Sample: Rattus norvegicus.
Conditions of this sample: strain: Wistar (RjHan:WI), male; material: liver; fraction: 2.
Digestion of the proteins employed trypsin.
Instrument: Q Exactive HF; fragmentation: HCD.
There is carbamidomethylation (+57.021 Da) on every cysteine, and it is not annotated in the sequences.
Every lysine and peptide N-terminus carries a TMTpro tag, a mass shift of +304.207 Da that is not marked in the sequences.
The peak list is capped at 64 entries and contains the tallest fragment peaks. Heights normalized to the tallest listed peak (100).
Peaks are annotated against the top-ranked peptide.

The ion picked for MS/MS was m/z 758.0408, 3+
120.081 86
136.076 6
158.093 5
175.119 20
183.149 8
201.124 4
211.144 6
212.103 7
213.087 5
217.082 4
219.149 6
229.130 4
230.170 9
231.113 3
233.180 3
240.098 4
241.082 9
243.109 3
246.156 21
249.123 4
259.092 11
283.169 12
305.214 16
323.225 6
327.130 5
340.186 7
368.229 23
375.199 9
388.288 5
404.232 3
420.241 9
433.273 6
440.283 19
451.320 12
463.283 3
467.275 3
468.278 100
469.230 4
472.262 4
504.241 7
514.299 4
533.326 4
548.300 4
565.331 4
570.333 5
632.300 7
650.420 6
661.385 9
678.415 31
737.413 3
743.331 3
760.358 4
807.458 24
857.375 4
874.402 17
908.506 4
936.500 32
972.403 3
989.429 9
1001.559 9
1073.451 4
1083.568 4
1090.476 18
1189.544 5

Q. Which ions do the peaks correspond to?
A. y1 (175.119), y2 (246.156), y3 (375.199), y4 (504.241), y5 (632.300), y6 (760.358), y7 (874.402), y8 (989.429), y9 (1090.476), y10 (1189.544), b1 (468.278), b2 (565.331), b3 (678.415), b4 (807.458), b5 (936.500), b6 (1083.568), y1-NH3 (158.093), y2-NH3 (229.130), y6-NH3 (743.331), y7-NH3 (857.375), y8-NH3 (972.403), y9-NH3 (1073.451), a1 (440.283), a3 (650.420), a5 (908.506), int PL-CO (183.149), int VT (201.124), int PL (211.144), int TD (217.082), int EE-H2O (241.082), int NQ (243.109), int EE (259.092), int PLE (340.186), int PLEE (469.230), imm(F) (120.081), imm(Y) (136.076), cleaved tag (305.214)

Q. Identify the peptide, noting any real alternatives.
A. YPLEEFVTDNQQEEAR, very high

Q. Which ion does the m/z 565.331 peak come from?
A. Peak m/z 565.331 -> b2: the first 2 residues (YP), charge 1+.

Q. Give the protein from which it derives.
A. 4-aminobutyrate aminotransferase, mitochondrial (Abat, P50554), residues 253 to 268.

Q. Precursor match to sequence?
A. Error +1.1 ppm vs. calculated m/z 758.0399.